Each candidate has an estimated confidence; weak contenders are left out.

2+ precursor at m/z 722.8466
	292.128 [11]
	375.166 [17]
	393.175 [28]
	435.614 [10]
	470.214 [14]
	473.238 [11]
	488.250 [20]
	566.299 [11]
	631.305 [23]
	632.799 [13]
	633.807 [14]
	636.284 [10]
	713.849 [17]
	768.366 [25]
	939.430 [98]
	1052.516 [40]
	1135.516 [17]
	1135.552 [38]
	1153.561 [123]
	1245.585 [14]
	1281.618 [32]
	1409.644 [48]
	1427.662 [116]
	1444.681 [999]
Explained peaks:
- y3, 473.238
- y5, 631.305
- y6, 768.366
- y8, 939.430
- y8(2+), 470.214
- y9, 1052.516
- y10, 1153.561
- y11, 1281.618
- b2, 292.128
- b3, 393.175
- b10, 1135.516
- y10-H2O, 1135.552
- y11-NH3(2+), 632.799
- b3-H2O, 375.166
- b4-H2O, 488.250
- precursor, 1444.681
Best hit: YQTIGNHASYYK 0.99
Mods: none | Elemental formula: C66H93N17O20 | Theoretical neutral mass: 1443.6783 Da | Error: +0.3 ppm | Bond coverage: 8 of 11 | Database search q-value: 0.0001 | Precursor neutral mass: 1443.679 Da | Cleavage: one end was not made by the enzyme

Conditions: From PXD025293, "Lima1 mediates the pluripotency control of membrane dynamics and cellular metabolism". This sample is of Mus musculus origin. Experimental condition: treatment: proximity-dependent biotinylation of Lima1 interactors; extract: anti-biotin antibody enrichment of biotinylated peptides. Cleaved with trypsin. Spectra from timsTOF Pro. Charge deconvolution was applied to those fragments whose charge was readable.